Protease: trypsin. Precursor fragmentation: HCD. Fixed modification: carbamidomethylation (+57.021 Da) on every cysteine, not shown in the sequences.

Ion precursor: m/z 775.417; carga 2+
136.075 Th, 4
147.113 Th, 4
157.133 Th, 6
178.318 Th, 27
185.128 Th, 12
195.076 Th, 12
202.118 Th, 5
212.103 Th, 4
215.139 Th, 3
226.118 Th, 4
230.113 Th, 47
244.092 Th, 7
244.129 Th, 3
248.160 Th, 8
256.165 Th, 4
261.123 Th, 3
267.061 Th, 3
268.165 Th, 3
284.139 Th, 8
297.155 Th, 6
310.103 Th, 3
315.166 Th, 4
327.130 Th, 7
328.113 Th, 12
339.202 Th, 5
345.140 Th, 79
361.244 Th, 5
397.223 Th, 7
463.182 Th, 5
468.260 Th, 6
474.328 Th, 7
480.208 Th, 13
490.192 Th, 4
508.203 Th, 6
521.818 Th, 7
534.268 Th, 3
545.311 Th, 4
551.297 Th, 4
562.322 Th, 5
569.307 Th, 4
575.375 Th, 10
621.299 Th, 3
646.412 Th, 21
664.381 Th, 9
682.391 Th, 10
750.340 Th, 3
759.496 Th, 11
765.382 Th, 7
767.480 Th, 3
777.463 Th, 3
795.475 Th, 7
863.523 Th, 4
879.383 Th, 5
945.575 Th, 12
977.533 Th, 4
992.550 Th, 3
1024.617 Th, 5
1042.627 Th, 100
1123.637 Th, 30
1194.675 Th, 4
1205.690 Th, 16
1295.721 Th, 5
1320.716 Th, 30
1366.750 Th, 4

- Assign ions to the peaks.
  y(1) at 147.113, y(2) at 248.160, y(3) at 361.244, y(4) at 474.328, y(5) at 575.375, y(6) at 646.412, y(7) at 759.496, y(8) at 945.575, y(9) at 1042.627, y(9)++ at 521.818, y(10) at 1205.690, y(11) at 1320.716, b(2) at 230.113, b(3) at 345.140, b(4) at 508.203, y(9)-H2O at 1024.617, b(2)-H2O at 212.103, b(3)-H2O at 327.130, b(3)-NH3 at 328.113, b(4)-H2O at 490.192, a(2) at 202.118, a(4) at 480.208, int(TL) at 215.139, int(QD) at 244.092, int(YP) at 261.123, int(PW) at 284.139, int(PWL) at 397.223, int(PWLA) at 468.260, int(PWLAT) at 569.307, int(PWLATL) at 682.391, imm Y at 136.075

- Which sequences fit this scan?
  TQDYPWLATLLTK
Match confidence: 99%
Runners-up: -
Looks chimeric with: IAATAPYYILDLVK [z=2] - b(2) at 185.128, b(3) at 256.165, y(7) at 863.523, y(9) at 1123.637, y(10) at 1194.675, y(11) at 1295.721